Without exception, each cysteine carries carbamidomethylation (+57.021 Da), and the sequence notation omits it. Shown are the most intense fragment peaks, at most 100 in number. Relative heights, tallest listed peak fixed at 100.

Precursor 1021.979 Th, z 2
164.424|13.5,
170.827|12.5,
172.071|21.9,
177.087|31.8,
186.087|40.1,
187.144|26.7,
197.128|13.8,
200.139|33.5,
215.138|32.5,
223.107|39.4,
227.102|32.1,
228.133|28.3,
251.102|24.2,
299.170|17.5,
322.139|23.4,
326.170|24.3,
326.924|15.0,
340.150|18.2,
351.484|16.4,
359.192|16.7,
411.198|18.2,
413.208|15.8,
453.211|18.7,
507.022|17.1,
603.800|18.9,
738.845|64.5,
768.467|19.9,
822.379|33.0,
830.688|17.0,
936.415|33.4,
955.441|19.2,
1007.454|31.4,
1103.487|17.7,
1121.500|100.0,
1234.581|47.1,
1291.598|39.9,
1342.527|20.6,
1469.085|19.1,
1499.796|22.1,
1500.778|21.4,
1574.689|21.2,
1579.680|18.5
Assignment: LTGSYYHNANLGNANIYSA, high
Cleavages seen: 11 of 18
Organism: Flavobacterium johnsoniae
Peptide ends: one end was not made by the enzyme
Stretches of unproven order: L1-T2, G3-S4, Y5-H7, N13-A14, N15-I16, S18-A19
Fragment ions:
m/z 177.087: y2
m/z 340.150: y3
m/z 215.138: b2
m/z 359.192: b4
m/z 822.379: b7
m/z 936.415: b8
m/z 1007.454: b9
m/z 1121.500: b10
m/z 1234.581: b11
m/z 1291.598: b12
m/z 738.845: b14(2+)
m/z 322.139: y3-H2O
m/z 197.128: b2-H2O
m/z 1103.487: b10-H2O
m/z 187.144: a2
m/z 172.071: internal GN
m/z 186.087: internal NA
m/z 200.139: internal NL-CO
m/z 223.107: internal SY-CO
m/z 228.133: internal NL
m/z 251.102: internal SY
m/z 299.170: internal ANL

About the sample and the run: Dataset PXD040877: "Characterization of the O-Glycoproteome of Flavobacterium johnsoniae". Sample source (organism): Flavobacterium johnsoniae UW101. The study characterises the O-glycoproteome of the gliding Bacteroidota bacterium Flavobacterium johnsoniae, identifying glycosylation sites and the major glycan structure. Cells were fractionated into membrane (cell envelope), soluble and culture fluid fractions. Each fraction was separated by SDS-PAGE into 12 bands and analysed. Recorded for this sample: strain: UW101; extract: SDS-PAGE gel bands, trypsin digest. The proteins underwent trypsin digestion. Instrument used: Orbitrap Fusion Lumos.